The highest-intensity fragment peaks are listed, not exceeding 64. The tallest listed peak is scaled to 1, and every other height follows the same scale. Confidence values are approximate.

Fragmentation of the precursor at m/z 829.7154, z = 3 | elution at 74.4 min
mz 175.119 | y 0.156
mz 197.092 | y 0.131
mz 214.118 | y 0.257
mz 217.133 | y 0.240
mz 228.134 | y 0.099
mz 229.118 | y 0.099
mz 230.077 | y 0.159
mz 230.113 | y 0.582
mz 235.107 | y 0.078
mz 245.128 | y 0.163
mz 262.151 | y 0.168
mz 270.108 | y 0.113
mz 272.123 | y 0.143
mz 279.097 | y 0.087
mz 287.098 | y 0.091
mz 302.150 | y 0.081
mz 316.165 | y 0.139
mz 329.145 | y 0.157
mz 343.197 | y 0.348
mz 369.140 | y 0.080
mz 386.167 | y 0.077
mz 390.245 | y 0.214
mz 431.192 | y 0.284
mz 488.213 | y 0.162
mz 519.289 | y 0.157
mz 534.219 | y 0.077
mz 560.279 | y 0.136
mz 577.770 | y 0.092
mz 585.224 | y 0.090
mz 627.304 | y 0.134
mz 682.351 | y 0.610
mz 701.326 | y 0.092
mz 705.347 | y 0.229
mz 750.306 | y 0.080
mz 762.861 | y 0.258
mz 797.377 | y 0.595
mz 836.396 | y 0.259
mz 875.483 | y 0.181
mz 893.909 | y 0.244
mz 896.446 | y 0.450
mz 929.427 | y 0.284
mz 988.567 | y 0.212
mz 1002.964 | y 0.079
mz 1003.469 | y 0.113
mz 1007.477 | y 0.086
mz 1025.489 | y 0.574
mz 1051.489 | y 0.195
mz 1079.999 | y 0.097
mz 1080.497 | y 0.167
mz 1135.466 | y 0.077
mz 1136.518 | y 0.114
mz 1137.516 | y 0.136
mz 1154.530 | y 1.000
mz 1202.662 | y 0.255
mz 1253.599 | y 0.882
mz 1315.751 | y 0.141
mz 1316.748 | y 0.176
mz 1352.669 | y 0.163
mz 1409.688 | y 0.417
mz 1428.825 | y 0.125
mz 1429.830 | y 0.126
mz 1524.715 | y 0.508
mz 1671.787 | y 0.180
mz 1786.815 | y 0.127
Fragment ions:
175.12 y1
262.15 y2
390.25 y3
519.29 y4
682.35 y5
797.38 y6
896.45 y7
1025.49 y8
1154.53 y9
577.77 y9(2+)
1253.60 y10
627.30 y10(2+)
1352.67 y11
1409.69 y12
705.35 y12(2+)
1524.72 y13
762.86 y13(2+)
1671.79 y14
836.40 y14(2+)
1786.82 y15
893.91 y15(2+)
929.43 y16(2+)
1002.96 y17(2+)
1051.49 y18(2+)
1080.00 y19(2+)
1137.52 y20(2+)
214.12 b2
329.15 b3
386.17 b4
701.33 b7
1135.47 b11
1007.48 y8-H2O
1136.52 y9-H2O
197.09 b2-NH3
369.14 b4-NH3
217.13 internal PF-CO
229.12 internal VE
230.08 internal ND
245.13 internal PF
270.11 internal DGP
272.12 internal N[Deamidated]GV
279.10 internal DY
287.10 internal NDG
302.15 internal GPF
316.17 internal PFA
431.19 internal PFAD
1003.47 y17(2+) iso1
1080.50 y19(2+) iso1
Proposed sequence: VNDGPFADFN[Deamidated]GVVEEVDYEKSR (confidence 0.99)
Modifications: deamidation on N10
Calculated monoisotopic mass: 2486.1238 Da
Precursor error: +0.2 ppm
Backbone bonds with an ion: 20 of 21

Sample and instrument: Peptides were produced with trypsin as the protease. How were the spectra acquired? On Q Exactive HF, using HCD.